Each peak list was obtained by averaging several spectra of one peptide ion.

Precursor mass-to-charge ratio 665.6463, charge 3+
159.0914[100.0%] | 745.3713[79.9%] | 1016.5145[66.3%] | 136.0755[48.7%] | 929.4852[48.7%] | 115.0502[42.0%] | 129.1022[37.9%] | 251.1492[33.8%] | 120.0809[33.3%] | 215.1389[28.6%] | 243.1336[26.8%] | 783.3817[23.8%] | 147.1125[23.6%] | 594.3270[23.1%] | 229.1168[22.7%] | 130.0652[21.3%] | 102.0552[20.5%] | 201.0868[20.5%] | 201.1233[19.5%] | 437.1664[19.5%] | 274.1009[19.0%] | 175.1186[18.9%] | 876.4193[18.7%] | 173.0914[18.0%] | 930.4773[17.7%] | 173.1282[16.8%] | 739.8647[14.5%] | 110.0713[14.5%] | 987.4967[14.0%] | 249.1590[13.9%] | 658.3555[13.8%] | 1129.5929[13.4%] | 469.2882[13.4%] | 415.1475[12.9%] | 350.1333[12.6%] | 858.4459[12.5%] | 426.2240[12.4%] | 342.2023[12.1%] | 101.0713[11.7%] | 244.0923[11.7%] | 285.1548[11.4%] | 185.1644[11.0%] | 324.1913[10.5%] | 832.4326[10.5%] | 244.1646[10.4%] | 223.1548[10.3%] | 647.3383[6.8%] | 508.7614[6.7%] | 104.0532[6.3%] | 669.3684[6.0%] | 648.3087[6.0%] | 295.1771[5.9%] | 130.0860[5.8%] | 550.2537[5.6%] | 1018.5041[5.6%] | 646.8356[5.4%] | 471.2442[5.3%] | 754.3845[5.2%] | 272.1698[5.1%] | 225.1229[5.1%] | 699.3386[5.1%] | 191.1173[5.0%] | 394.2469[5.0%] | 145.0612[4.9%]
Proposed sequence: [+43.0058]-AEWSGEYISPYAEHGKK (prob. 99%)
Elemental formula: C90H127N23O29
Calculated monoisotopic mass: 1993.9170 Da
Explained intensity: 51%
Backbone bonds with an ion: 12 of 16
Source protein: Met repressor (metJ, P0A8U6)
Location: 2-18
Organism: Escherichia coli
Assignments:
147.11 y(1) +K
469.29 y(4) +HGK
669.37 y(6) +AE
832.43 y(7) +Y
929.49 y(8) +P
1016.51 y(9) +S
508.76 y(9)++
1129.59 y(10) +I
646.84 y(11)++ +Y
739.86 y(13)++ +GE
783.38 y(14)++ +S
876.42 y(15)++ +W
115.05 b(1) +[+43.0058]-A
244.09 b(2) +E
129.10 y(1)-H2O
130.09 y(1)-NH3
274.10 internal SGE
350.13 internal GEY
437.17 internal SGEY
102.06 imm E
110.07 imm H
136.08 imm Y
159.09 imm W
647.34 y(11)++ isotope
930.48 y(8) isotope

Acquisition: Source species: Escherichia coli. The fragmentation method was HCD.